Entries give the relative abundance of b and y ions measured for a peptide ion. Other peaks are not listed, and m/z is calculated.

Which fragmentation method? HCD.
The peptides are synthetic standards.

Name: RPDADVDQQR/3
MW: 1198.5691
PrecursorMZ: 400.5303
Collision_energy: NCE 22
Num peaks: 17
175.119 5 y1
216.122 3 y3++
254.161 5 b2
273.635 7 y4++
278.130 6 b5++
303.178 12 y2
323.169 4 y5++
327.664 3 b6++
369.188 8 b3
385.177 4 b7++
431.236 31 y3
440.225 12 b4
546.263 60 y4
555.252 100 b5
645.331 6 y5
654.321 18 b6
769.348 5 b7

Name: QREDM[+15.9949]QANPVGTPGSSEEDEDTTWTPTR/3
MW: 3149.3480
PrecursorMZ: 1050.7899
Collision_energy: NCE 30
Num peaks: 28
373.219 46 y3
402.669 5 b6++
474.267 36 y4
495.209 33 b8++
529.237 10 b4
543.735 18 b9++
660.346 16 y5
672.304 5 b12++
761.394 12 y6
792.857 4 b15++
804.331 5 b6
862.442 28 y7
875.368 17 b7
904.384 81 y16++
954.908 5 y17++
977.469 15 y8
989.411 100 b8
1081.480 14 y20++
1106.511 20 y9
1185.532 22 b10
1242.553 4 b11
1343.601 26 b12
1350.581 15 y11
1479.623 4 y12
1566.655 4 y13
1653.688 4 y14
1710.709 9 y15
1807.762 18 y16

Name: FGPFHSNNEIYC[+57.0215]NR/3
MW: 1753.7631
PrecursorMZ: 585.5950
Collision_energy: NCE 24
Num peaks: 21
175.119 1 y1
205.097 8 b2
289.162 3 y2
306.632 12 y4++
363.174 5 y5++
449.193 20 y3
451.201 6 b8++
515.722 44 b9++
572.265 9 b10++
586.277 19 b5
612.256 100 y4
653.783 5 y10++
725.340 34 y5
727.318 3 y11++
775.844 16 y12++
787.352 3 b7
804.355 16 y13++
854.383 4 y6
901.395 4 b8
1030.438 19 b9
1143.522 4 b10

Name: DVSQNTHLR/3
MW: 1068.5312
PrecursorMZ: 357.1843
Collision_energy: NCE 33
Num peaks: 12
175.119 53 y1
213.135 9 y3++
215.103 9 b2
263.658 6 y4++
288.203 46 y2
320.680 3 y5++
425.262 40 y3
428.225 8 y7++
526.310 39 y4
640.353 100 y5
768.411 4 y6
855.443 2 y7

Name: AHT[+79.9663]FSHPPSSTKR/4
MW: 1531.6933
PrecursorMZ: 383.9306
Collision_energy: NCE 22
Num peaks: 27
175.119 4 y1
202.634 2 y3++
209.103 15 b2
246.150 2 y4++
258.149 22 y7+++
303.214 4 y2
303.835 4 y8+++
332.846 1 y9+++
338.193 16 y6++
381.142 17 b6++
381.868 4 y10+++
386.719 100 y7++
390.117 2 b3
404.262 4 y3
429.668 1 b7++
455.249 5 y8++
487.893 14 y12+++
491.294 3 y4
498.765 3 y9++
521.711 2 b9++
565.227 1 b10++
572.299 4 y10++
578.326 3 y5
624.218 2 b5
675.378 8 y6
761.277 3 b6
772.431 2 y7

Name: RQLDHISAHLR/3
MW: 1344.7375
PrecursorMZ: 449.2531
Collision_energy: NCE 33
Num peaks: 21
175.119 21 y1
213.135 3 y3++
248.653 1 y4++
285.167 3 b2
288.203 5 y2
292.169 4 y5++
325.672 41 b5++
348.711 3 y6++
382.214 2 b6++
398.251 3 b3
417.241 6 y7++
425.262 8 y3
425.730 5 b7++
461.249 2 b8++
513.278 77 b4
529.778 1 b9++
583.331 100 y5
650.337 51 b5
696.415 20 y6
833.474 1 y7
921.490 2 b8

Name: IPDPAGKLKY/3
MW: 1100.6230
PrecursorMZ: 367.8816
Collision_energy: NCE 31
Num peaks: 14
182.081 16 y1
211.144 3 b2
310.176 13 y2
326.171 3 b3
340.211 2 y6++
388.737 100 y7++
423.260 6 y3
446.250 10 y8++
494.777 11 y9++
551.355 2 y4
608.377 17 y5
679.414 18 y6
776.466 61 y7
891.493 9 y8

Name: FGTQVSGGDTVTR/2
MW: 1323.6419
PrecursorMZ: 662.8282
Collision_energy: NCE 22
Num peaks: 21
175.119 2 y1
205.097 3 b2
276.167 5 y2
306.145 5 b3
434.203 15 b4
476.283 5 y4
510.259 9 y10++
533.272 33 b5
560.783 14 y11++
589.294 3 y12++
591.310 2 y5
620.304 8 b6
648.331 9 y6
677.325 2 b7
705.353 30 y7
792.385 100 y8
849.374 2 b9
891.453 36 y9
1019.512 6 y10
1049.490 2 b11
1177.581 2 y12

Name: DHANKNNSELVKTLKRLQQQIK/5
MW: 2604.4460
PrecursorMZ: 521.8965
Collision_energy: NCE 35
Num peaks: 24
147.113 48 y1
253.093 82 b2
260.197 20 y2
324.130 23 b3
419.266 21 y10+++
438.173 15 b4
441.197 5 b8++
461.965 11 y11+++
494.987 9 y12+++
505.718 16 b9++
521.330 27 y8++
532.682 14 y13+++
562.260 16 b10++
566.268 9 b5
575.696 10 y14+++
577.872 50 y9++
604.707 26 y15+++
628.396 100 y10++
642.721 22 y16+++
680.736 14 y17+++
692.443 64 y11++
741.978 20 y12++
798.520 9 y13++
906.557 5 y15++